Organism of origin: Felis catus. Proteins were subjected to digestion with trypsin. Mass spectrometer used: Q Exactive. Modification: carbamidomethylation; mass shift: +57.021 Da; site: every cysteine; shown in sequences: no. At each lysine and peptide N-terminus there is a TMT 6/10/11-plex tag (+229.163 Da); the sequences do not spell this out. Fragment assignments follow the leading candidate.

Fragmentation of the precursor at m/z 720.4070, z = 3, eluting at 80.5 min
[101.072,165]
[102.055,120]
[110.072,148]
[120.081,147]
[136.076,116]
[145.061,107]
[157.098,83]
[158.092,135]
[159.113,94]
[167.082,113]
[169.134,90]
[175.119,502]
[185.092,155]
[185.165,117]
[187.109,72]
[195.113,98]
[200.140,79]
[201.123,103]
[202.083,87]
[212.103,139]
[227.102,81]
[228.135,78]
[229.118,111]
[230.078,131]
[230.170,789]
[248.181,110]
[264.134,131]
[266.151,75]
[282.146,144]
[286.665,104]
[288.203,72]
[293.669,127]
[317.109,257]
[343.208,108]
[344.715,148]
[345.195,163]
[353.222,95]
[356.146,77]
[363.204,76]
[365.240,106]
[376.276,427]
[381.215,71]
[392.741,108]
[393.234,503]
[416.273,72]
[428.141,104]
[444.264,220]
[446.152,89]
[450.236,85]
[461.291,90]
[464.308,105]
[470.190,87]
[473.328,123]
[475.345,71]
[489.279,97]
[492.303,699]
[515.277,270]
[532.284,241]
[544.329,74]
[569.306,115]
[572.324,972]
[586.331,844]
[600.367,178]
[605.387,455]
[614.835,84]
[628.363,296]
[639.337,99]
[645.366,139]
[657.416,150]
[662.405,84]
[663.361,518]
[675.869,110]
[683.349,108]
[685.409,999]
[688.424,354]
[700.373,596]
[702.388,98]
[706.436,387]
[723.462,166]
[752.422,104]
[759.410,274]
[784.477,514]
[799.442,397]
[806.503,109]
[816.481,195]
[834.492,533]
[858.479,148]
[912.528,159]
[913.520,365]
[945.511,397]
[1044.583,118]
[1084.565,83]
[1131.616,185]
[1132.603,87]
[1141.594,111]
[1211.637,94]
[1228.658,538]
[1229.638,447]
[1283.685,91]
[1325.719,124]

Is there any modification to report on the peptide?
No.

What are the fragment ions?
175.119 y1 +R
532.284 y5
645.366 y6 +L
759.410 y7 +N
858.479 y8 +V
945.511 y9 +S
1044.583 y10 +V
1131.616 y11 +S
1228.658 y12 +P
614.835 y12^2+
1325.719 y13 +P
663.361 y13^2+
393.234 b1 +Y
492.303 b2 +V
605.387 b3 +L
706.436 b4 +T
834.492 b5 +Q
158.092 y1-NH3
1211.637 y12-NH3
688.424 b4-H2O
816.481 b5-H2O
365.240 a1
464.308 a2
806.503 a5
264.134 int PPS-H2O
282.146 int PPS
381.215 int PPSV
101.072 imm Q
136.076 imm Y
230.170 whole tag

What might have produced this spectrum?
YVLTQPPSVSVNLGQTAR (prob. 99%)